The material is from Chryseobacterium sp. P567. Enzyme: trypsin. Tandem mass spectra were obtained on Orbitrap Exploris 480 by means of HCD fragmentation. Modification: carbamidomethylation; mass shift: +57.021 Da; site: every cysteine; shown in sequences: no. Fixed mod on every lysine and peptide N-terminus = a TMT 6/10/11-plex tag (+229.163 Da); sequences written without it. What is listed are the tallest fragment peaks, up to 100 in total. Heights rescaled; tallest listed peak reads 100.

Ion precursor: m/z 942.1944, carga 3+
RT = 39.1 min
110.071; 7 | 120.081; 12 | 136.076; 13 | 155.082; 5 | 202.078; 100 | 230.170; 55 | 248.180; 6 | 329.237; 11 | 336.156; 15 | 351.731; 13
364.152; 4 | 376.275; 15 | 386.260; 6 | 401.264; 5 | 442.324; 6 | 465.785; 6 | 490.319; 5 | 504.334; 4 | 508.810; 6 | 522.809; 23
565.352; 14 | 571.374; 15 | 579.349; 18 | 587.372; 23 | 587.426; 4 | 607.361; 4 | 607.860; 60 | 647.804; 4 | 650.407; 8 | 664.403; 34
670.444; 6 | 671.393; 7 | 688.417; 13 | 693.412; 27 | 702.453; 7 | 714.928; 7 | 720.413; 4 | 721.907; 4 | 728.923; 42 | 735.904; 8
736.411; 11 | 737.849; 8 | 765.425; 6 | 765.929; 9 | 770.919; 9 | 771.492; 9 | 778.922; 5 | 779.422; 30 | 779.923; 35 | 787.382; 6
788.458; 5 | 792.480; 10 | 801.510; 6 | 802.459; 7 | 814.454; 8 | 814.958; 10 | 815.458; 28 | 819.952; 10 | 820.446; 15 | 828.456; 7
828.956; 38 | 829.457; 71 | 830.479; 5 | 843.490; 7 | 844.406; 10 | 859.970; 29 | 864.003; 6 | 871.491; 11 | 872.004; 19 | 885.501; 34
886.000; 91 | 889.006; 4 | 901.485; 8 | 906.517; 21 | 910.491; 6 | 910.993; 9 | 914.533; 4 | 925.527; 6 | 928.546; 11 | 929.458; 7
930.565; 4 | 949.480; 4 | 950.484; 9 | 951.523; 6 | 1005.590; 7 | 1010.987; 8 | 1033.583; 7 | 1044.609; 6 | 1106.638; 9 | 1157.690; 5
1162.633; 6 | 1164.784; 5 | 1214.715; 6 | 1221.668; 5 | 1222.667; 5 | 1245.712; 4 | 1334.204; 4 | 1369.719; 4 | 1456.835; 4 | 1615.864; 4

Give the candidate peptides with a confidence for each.
KDVENLGLEFDTVNVKPGY
Certainty: 99%

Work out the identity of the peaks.
b7++ at 607.860 | whole tag at 230.170 | b9++ at 728.923 | b8++ at 664.403 | b11++ at 859.970 | y4 at 693.412 | b5++ at 522.809 | y6 at 906.517 | b6++ at 579.349 | internal NVK at 571.374 | y3 at 336.156 | b2++ at 351.731 | imm Y at 136.076 | imm F at 120.081 | y5 at 792.480 | y8 at 1106.638 | b12++ iso1 at 910.993 | b12-H2O++ at 901.485 | y7 at 1005.590 | b10++ at 802.459 | b2 at 702.453 | b5 at 1044.609 | b4++ at 465.785 | internal VNVK at 670.444 | b12++ at 910.491 | b7 at 1214.715 | b13-NH3++ at 951.523 | y9 iso1 at 1222.667 | b6 at 1157.690 | b3++ at 401.264 | y9 at 1221.668 | b1 at 587.426 | b9 at 1456.835 | b4 at 930.565 | b9-NH3++ at 720.413 | internal FDT at 364.152

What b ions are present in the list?
b1, b2, b3, b4, b5, b6, b7, b8, b9, b10, b11 and b12.